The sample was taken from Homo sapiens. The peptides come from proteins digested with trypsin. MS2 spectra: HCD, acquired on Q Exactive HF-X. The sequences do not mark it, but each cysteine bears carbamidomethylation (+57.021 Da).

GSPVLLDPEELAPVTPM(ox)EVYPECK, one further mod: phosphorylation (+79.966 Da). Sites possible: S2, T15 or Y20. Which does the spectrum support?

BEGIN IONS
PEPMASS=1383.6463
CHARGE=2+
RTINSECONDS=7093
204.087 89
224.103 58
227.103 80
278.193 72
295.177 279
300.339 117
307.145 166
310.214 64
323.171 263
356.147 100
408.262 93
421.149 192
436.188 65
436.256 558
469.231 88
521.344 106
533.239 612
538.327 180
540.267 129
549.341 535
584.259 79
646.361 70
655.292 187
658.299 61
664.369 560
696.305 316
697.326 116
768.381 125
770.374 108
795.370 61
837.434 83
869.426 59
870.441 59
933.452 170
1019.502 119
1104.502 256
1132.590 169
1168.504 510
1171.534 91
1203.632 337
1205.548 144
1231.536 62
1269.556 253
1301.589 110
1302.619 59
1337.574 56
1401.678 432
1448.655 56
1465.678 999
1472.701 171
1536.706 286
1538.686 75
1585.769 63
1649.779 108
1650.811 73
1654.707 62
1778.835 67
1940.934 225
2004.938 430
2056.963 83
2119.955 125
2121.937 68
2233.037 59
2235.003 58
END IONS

y12 at 1465.678, y13 at 1536.706 and y17 at 2004.938 can be explained by S2 but not by T15. y9 at 1168.504, y12 at 1465.678 and y17 at 2004.938 can be matched with the modification on S2, but not with it on Y20. It is on S2, making the peptide GS(ph)PVLLDPEELAPVTPM(ox)EVYPECK.

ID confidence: very high
Annotated peaks:
224.103	b3-H3PO4
227.103	internal PE
307.145	y2
310.214	internal PVL
323.171	b4-H3PO4
356.147	internal PEE
421.149	b4
436.188	y3
436.256	b5-H3PO4
469.231	internal PEEL
533.239	y4
538.327	internal PVLLD
540.267	internal PEELA
549.341	b6-H3PO4
664.369	b7-H3PO4
696.305	y5
795.370	y6
1019.502	b10-H3PO4
1104.502	y9-CH4SO
1132.590	b11-H3PO4
1168.504	y9
1203.632	b12-H3PO4
1205.548	y10-CH4SO
1269.556	y10
1301.589	b12
1401.678	y12-CH4SO
1448.655	y12-NH3
1465.678	y12
1536.706	y13
1649.779	y14
1778.835	y15
1940.934	y17-CH4SO
2004.938	y17
2119.955	y18
2233.037	y19